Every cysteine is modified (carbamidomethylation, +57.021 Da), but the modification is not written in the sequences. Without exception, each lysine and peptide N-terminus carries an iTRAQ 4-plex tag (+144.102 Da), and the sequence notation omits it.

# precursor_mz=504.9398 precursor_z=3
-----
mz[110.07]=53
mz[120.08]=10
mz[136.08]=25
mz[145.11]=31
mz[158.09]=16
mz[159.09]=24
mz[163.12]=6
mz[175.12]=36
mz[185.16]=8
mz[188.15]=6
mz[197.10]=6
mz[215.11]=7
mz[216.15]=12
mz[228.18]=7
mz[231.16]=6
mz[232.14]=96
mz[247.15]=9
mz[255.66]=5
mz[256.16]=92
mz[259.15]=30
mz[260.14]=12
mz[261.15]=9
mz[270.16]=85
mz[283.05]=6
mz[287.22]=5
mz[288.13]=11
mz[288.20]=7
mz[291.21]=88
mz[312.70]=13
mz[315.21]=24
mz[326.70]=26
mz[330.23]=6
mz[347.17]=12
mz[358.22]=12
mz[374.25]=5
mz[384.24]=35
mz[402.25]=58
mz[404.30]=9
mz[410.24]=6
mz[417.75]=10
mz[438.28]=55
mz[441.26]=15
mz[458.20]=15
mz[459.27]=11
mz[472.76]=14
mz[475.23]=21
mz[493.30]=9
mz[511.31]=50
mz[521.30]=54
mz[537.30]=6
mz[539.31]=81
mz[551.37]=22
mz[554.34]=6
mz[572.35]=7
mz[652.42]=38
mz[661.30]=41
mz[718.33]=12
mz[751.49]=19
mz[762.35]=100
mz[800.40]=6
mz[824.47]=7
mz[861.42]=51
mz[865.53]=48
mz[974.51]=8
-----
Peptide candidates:
1. AVSHLVTWQDGR: near certain
Elemental formula: C64[13C]3H105N20[15N]O19; Theoretical neutral mass: 1511.7967 Da; Mass error: +0.6 ppm; Explained intensity: 61%; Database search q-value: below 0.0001; Protein: Sedoheptulokinase (Shpk, Q9D5J6); Location: 118-129; Organism: Mus musculus
Fragment annotation: 110.07: Imm-H | 145.11: tag ion | 158.09: y1-NH3 | 159.09: Imm-W | 175.12: y1 | 188.15: a1 | 215.11: y2-NH3 | 216.15: b1 | 232.14: y2 | 260.14: internal TW-CO | 261.15: b4-H2O²⁺ | 270.16: b4²⁺ | 287.22: a2 | 288.13: internal TW | 315.21: b2 | 326.70: b5²⁺ | 347.17: y3 | 374.25: a3 | 384.24: b3-H2O | 402.25: b3 | 417.75: b7-H2O²⁺ | 458.20: y4-NH3 | 475.23: y4 | 511.31: a4 | 521.30: b4-H2O | 539.31: b4 | 661.30: y5 | 762.35: y6 | 861.42: y7 | 974.51: y8

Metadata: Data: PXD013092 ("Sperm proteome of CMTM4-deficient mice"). The sample originates from Mus musculus. Sample details: material: sperm; itraq mix: Cmtm4 knockout and wild type. Digest: trypsin. Spectrometer: Q Exactive.